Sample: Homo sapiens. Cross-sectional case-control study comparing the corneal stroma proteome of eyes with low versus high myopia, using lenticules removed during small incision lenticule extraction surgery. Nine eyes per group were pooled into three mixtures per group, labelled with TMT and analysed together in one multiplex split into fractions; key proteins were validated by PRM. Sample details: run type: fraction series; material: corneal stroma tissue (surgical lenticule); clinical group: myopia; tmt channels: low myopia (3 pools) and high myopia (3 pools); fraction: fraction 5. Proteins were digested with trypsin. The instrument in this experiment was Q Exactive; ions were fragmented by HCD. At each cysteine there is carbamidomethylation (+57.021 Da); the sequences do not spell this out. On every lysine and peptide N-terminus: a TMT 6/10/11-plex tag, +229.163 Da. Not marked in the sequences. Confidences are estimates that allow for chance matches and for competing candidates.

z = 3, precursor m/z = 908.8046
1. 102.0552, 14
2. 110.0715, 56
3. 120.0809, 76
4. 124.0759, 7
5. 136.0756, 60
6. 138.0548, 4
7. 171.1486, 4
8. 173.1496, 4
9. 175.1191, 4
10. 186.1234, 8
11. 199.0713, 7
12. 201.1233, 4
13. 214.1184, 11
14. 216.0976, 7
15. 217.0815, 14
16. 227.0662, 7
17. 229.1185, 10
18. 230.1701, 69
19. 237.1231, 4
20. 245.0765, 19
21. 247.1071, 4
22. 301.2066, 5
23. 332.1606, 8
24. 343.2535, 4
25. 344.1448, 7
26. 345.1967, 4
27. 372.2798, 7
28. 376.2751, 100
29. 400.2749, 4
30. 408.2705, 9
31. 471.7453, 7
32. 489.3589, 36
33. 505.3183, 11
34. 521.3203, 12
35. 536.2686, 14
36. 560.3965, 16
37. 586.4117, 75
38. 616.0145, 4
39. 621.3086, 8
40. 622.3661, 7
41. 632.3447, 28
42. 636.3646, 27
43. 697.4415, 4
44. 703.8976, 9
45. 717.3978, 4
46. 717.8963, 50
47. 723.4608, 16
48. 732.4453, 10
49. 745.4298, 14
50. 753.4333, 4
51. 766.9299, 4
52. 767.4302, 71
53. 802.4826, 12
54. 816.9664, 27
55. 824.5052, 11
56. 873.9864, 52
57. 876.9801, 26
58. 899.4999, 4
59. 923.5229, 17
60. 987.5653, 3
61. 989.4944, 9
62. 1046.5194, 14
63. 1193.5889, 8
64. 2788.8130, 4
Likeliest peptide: SSIDIEN(deam)GFISESQYTYALK 0.98
Chemical formula: C117[13C]8H192N24[15N]2O41; Theoretical neutral mass: 2723.3947 Da; Error: -1.0 ppm; Explained intensity: 41%; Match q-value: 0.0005; Protein's organism: Homo sapiens
Peak labels:
* 102.0552 = imm. E
* 120.0809 = imm. F
* 136.0756 = imm. Y
* 230.1701 = intact tag
* 376.2751 = y1
* 489.3589 = y2
* 560.3965 = y3
* 632.3447 = b4
* 723.4608 = y4
* 745.4298 = b5
* 824.5052 = y5
* 987.5653 = y6
* 989.4944 = b7
* 1046.5194 = b8
* 1193.5889 = b9